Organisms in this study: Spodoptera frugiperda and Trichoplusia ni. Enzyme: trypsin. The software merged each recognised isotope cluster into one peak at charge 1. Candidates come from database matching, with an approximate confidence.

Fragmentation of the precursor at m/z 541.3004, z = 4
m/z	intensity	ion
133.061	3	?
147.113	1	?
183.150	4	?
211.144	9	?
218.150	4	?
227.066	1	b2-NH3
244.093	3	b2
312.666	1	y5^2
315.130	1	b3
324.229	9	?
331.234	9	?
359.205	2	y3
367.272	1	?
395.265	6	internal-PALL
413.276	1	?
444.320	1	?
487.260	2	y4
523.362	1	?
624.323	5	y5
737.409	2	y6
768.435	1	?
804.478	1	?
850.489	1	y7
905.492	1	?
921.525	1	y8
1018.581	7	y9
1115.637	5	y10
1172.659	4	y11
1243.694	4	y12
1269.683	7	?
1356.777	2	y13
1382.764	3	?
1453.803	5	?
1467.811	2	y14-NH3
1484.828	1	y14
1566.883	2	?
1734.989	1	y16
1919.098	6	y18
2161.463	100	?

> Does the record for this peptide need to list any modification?
No, there is none to report.

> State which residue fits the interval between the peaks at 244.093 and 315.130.
The residue matching the gap of 71.037 is alanine (A), residue mass 71.037.

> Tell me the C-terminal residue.
R, arginine.

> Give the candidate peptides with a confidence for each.
DQALLHQLAGPPALLHQPSR (very high, 99%)

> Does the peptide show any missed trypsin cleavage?
Count: 0.